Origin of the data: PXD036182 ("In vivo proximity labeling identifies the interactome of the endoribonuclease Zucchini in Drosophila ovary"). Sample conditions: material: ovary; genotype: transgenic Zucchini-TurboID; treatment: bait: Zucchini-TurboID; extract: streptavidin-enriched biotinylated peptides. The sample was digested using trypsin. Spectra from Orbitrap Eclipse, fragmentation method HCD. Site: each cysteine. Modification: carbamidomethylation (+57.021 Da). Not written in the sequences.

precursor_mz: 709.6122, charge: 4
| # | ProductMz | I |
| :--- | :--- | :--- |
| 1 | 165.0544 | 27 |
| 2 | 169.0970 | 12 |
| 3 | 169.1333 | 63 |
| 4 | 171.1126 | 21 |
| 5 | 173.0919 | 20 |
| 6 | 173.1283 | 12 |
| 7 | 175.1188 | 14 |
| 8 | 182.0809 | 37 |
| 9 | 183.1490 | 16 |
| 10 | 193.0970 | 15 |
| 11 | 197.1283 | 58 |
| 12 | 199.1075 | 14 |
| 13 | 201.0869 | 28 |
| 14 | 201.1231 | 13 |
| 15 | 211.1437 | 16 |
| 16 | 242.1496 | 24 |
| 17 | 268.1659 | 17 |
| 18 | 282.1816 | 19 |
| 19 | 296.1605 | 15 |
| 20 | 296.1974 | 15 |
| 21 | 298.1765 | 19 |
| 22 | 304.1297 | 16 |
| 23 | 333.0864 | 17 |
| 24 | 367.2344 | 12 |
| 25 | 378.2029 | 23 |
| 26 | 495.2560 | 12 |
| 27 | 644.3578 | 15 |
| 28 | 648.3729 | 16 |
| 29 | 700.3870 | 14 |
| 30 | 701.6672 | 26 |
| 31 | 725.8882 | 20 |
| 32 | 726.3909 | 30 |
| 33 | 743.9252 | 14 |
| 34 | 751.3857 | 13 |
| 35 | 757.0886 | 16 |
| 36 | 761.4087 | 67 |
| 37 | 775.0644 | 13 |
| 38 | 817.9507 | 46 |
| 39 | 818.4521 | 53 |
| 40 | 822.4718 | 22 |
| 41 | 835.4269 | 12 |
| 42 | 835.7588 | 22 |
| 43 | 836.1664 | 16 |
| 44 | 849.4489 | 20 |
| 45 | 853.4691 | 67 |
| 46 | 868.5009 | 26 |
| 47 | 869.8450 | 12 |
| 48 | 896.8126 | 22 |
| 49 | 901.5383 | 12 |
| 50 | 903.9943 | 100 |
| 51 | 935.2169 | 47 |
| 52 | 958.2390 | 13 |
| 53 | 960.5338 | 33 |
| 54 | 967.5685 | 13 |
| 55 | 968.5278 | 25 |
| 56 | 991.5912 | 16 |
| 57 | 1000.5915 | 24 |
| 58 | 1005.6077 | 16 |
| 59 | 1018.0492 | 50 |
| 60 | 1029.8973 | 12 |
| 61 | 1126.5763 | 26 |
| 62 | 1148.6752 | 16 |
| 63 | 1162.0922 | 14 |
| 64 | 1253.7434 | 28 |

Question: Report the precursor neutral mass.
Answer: Subtract 1.00728 from the m/z and multiply the result by 4: 2834.420 Da.

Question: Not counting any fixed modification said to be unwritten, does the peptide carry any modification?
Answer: No, none to report.

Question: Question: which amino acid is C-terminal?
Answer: The residue is arginine (R).

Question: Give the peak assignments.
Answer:
* 903.9943 = y15 2+
* 853.4691 = y14 2+
* 761.4087 = y12 2+
* 818.4521 = y13 2+ isotope
* 1018.0492 = y17 2+
* 817.9507 = y13 2+
* 960.5338 = y16 2+
* 726.3909 = y11 2+ isotope
* 201.0869 = b2
* 1126.5763 = y19 2+
* 173.0919 = a2
* 725.8882 = y11 2+
* 333.0864 = int GCD
* 296.1605 = b3-H2O
* 644.3578 = y10 2+
* 175.1188 = y1
* 1162.0922 = y20 2+
* 751.3857 = y19 3+
* 775.0644 = y20 3+
* 495.2560 = b5-H2O

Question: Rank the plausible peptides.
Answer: EALQAAGCDLTALAYVQRWKGIMNR
Est. probability: 0.99

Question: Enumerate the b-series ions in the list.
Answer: b2.

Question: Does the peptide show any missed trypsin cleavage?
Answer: 2, C-terminal to R18 and K20.